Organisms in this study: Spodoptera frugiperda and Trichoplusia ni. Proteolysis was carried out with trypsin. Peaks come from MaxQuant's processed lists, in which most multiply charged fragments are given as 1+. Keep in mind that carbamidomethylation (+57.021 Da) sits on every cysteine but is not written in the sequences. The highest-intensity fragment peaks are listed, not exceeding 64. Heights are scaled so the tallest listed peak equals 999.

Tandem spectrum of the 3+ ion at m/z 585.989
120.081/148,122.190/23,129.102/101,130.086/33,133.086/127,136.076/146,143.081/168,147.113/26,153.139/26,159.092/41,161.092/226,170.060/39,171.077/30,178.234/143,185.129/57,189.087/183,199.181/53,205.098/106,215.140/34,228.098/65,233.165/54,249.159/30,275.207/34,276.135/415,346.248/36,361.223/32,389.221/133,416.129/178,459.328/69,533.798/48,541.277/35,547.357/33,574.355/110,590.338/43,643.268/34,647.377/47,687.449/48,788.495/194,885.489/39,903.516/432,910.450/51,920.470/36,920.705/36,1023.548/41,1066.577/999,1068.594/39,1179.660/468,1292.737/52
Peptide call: STGFALIYDTLDLAKK (high, 99%)
Modifications: none
Calculated monoisotopic mass: 1754.9455 Da
Bonds covered: 12 of 15
Source protein: Small ribosomal subunit protein eS24 (RpS24, Q962Q6)
Precursor neutral mass: 1754.945 Da
Stretches of unproven order: S1-T2, G3-A5
Interpreted peaks: y1 +K = 147.113; y2 +K = 275.207; y3 +A = 346.248; y4 +L = 459.328; y5 +D = 574.355; y6 +L = 687.449; y7 +T = 788.495; y8 +D = 903.516; y9 +Y = 1066.577; y9(2+) = 533.798; y10 +I = 1179.660; y10(2+) = 590.338; y11 +L = 1292.737; b2 +ST = 189.087; y1-18 = 129.102; y1-17 = 130.086; y8-18 = 885.489; b2-18 = 171.077; b3-18 = 228.098; a2 = 161.092; int(AL) = 185.129; int(GF) = 205.098; int(TL) = 215.140; int(GFA) = 276.135; int(GFAL) = 389.221; imm F = 120.081; imm Y = 136.076